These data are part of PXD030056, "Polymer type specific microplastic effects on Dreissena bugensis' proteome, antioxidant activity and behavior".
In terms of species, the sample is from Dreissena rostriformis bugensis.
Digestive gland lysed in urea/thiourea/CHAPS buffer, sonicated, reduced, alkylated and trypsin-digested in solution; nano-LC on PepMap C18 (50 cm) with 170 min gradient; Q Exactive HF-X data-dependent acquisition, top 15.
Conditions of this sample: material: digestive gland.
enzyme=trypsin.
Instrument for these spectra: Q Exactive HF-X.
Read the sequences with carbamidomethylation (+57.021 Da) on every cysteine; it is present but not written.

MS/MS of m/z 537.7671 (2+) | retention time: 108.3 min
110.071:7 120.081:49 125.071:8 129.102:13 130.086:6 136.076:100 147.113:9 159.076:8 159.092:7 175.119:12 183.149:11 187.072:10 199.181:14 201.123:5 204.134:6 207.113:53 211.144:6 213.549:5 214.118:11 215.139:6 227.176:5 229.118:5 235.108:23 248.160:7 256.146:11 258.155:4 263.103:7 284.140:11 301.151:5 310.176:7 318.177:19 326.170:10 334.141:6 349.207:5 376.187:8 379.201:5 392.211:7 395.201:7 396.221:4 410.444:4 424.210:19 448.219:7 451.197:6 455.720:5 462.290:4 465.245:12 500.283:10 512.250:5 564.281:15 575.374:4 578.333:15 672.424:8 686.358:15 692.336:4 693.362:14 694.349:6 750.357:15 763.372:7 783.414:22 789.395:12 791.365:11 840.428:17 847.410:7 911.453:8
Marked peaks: 147.11 = y1 +K; 204.13 = y2 +G; 318.18 = y3 +N; 465.25 = y4 +F; 578.33 = y5 +L; 693.36 = y6 +D; 840.43 = y7 +F; 911.45 = y8 +A; 235.11 = b2 +YA; 129.10 = y1-H2O; 130.09 = y1-NH3; 301.15 = y3-NH3; 448.22 = y4-NH3; 207.11 = a2; 201.12 = internal-DL-CO; 229.12 = internal-DL; 263.10 = internal-FD; 334.14 = internal-AFD; 376.19 = internal-FDL; 120.08 = imm. F; 136.08 = imm. Y
Hits: {"YAFDLFNGK": "99%"}
Chemical formula: C52H71N11O14
Precursor mass error: +1.3 ppm
Intensity explained: 51%
Cleavages seen: 8 of 8
From protein: Uncharacterized protein (DPMN_116163, A0A9D4KNF3)
Observed mass: 1073.520 Da
Peptide ends: one end was not made by the enzyme
Residues whose order the peaks leave open: none